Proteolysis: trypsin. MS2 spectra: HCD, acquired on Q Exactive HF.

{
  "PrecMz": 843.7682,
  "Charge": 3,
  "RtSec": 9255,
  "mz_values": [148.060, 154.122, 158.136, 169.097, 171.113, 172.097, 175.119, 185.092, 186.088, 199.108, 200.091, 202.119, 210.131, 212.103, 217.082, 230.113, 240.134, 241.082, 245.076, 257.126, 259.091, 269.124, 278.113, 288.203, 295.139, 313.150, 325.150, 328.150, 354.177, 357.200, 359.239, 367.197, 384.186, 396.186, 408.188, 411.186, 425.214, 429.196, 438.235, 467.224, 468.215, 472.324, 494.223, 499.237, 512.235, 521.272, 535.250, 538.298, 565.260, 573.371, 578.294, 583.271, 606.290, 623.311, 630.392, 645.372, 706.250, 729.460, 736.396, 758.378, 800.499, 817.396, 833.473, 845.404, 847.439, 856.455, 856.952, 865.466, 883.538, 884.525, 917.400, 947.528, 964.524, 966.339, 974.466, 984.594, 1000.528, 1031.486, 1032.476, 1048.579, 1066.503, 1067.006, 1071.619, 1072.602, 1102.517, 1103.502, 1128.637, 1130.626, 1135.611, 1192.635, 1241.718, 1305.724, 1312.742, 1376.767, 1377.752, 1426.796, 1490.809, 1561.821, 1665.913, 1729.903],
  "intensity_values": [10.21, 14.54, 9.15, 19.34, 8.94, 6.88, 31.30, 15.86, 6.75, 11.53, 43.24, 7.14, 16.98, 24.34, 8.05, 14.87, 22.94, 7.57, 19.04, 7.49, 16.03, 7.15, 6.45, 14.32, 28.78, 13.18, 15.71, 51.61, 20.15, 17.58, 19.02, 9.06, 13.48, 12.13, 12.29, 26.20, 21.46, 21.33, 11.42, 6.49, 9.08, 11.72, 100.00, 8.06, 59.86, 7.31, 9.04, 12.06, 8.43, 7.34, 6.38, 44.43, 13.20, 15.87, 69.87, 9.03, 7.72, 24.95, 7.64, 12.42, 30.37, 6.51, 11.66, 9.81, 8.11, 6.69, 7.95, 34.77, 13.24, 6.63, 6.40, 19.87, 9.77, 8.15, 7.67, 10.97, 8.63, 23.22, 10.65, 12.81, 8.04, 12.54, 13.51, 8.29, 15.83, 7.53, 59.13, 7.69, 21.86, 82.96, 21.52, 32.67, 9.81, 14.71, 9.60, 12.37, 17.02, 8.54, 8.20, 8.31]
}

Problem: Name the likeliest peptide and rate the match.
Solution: AEQTTAPTPAANALGSTM[Oxidation]AVGTIALR [confident]

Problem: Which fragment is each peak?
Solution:
* 175.119 = y1
* 240.134 = internal-PAA
* 257.126 = internal-AAN
* 288.203 = y2
* 354.177 = internal-PAAN
* 359.239 = y3
* 367.197 = internal-APTP
* 425.214 = internal-PAANA
* 438.235 = internal-PTPAA
* 472.324 = y4
* 538.298 = internal-PAANAL
* 573.371 = y5
* 630.392 = y6
* 729.460 = y7
* 800.499 = y8
* 833.473 = y18-CH4SO^2+
* 856.455 = y18-H2O^2+
* 856.952 = y18-NH3^2+
* 865.466 = y18^2+
* 883.538 = y9-CH4SO
* 947.528 = y9
* 964.524 = y20^2+
* 1048.579 = y10
* 1071.619 = y11-CH4SO
* 1128.637 = y12-CH4SO
* 1135.611 = y11
* 1192.635 = y12
* 1241.718 = y13-CH4SO
* 1305.724 = y13
* 1376.767 = y14
* 1426.796 = y15-CH4SO
* 1490.809 = y15
* 1561.821 = y16

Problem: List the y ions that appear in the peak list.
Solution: y1, y2, y3, y4, y5, y6, y7, y8, y9, y10, y11, y12, y13, y14, y15, y16, y18 and y20.